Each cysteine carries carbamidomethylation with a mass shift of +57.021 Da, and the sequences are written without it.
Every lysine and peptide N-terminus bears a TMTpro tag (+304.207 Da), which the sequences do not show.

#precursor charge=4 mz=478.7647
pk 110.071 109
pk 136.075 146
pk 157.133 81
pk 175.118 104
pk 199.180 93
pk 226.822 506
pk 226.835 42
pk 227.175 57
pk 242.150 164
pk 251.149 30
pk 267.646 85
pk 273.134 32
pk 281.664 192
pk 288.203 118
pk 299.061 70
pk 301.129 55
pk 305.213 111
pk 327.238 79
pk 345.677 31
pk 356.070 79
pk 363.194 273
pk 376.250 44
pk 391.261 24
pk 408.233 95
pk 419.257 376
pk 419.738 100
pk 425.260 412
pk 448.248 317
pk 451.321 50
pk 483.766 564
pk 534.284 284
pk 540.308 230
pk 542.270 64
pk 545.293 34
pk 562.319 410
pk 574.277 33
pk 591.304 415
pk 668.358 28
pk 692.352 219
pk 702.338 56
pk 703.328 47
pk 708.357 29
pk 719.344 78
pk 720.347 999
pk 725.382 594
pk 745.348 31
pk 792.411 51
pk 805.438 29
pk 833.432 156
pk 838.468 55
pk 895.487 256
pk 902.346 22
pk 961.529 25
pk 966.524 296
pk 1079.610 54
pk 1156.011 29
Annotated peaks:
110.071 → imm H
136.075 → imm Y
175.118 → y(1)
199.180 → int(IL-CO)
227.175 → int(IL)
242.150 → int(LAG)
251.149 → int(HL)
273.134 → int(YH-CO)
281.664 → y(4)^2
288.203 → y(2)
301.129 → int(YH)
305.213 → tag ion
363.194 → y(5)^2
391.261 → a(1)
408.233 → y(3)-NH3
419.257 → b(1)
419.738 → y(6)^2
425.260 → y(3)
448.248 → y(7)^2
483.766 → y(8)^2
534.284 → b(2)
540.308 → y(9)^2
545.293 → y(4)-NH3
562.319 → y(4)
574.277 → b(3)-NH3
591.304 → b(3)
692.352 → a(4)
702.338 → b(4)-H2O
708.357 → y(5)-NH3
720.347 → b(4)
725.382 → y(5)
805.438 → a(5)
833.432 → b(5)
838.468 → y(6)
895.487 → y(7)
966.524 → y(8)
1079.610 → y(9)
Best match: NDGEILAGIYHHLR (near certain)
Monoisotopic mass: 1911.0287 Da
Share of listed intensity explained: 84%
Bond coverage: 13 of 13

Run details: Enzyme: trypsin. Note that the instrument was Orbitrap Fusion Lumos.